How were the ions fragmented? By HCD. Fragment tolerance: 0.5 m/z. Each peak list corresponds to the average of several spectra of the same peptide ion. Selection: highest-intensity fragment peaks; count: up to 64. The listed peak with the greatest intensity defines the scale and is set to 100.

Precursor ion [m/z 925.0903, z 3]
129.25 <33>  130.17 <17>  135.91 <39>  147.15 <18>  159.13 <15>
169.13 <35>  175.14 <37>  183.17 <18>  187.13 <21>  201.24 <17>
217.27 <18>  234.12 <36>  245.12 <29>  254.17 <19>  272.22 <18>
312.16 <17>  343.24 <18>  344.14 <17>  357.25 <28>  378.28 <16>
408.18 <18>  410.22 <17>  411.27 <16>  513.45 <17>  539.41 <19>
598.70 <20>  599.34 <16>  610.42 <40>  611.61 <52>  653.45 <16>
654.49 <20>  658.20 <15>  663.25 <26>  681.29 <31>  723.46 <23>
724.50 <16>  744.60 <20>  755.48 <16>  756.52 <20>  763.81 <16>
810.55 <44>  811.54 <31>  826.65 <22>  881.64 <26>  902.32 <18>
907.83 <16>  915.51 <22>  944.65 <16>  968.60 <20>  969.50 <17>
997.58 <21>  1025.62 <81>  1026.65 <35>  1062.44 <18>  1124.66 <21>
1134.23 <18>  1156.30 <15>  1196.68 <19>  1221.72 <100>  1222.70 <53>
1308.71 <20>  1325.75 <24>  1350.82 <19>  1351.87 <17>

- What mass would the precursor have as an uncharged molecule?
  The neutral mass is 2772.249 Da, from (m/z − 1.00728) × 3.

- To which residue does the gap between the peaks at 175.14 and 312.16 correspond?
  The gap is 137.02, which matches histidine (H), residue mass 137.06.

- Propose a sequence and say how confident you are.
  NFDDM[+15.9949]FEFFDVEPVGSASIAQVHR - very strong

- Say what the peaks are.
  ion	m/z
y1	175.14
a2	234.12
b2-NH3	245.12
y2	312.16
y12+++	408.18
y3	411.27
y10++	513.45
y4	539.41
y5	610.42
y12++	611.61
y6	723.46
y7	810.55
y8	881.64
b7	915.51
y9	968.60
y10	1025.62
y10 isotope	1026.65
b8	1062.44
y11	1124.66
y12	1221.72
y12 isotope	1222.70
y13	1350.82
y13 isotope	1351.87

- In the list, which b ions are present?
  b7 and b8.

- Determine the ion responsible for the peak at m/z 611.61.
  m/z 611.61 corresponds to y12++, i.e. the last 12 residues (PVGSASIAQVHR), charge 2+.